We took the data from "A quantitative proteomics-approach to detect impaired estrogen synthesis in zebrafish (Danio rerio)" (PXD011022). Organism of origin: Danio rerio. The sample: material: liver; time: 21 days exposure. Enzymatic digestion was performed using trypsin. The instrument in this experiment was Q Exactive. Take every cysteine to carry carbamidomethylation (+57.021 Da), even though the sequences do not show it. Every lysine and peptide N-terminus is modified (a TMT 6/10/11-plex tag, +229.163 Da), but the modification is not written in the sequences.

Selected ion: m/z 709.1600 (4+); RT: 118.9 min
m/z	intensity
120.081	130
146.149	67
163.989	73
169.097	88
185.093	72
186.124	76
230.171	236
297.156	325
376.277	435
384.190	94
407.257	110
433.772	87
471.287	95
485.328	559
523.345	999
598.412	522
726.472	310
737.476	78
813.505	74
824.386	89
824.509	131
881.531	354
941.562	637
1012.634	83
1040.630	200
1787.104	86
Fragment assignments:
120.081: F immonium
169.097: int. PA
185.093: int. SP
230.171: tag ion
297.156: int. PAQ
376.277: y1
384.190: int. SPAQ
485.328: b3
523.345: y2
598.412: b4
726.472: b5
737.476: y4
813.505: b6
824.509: y5
881.531: y6
941.562: b8
1012.634: a9
1040.630: b9
Call: IAALQSAGVVVSMSPAQLGSTIFK
Probability: 0.90
Lower-ranked matches: none
PTMs: only the fixed ones
Monoisotopic mass: 2832.6189 Da
Error: -2.8 ppm
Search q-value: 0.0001
Protein match: Succinate--CoA ligase [ADP/GDP-forming] subunit alpha, mitochondrial (suclg1, Q66I58)
Protein positions: 293-316
Precursor neutral mass: 2832.611 Da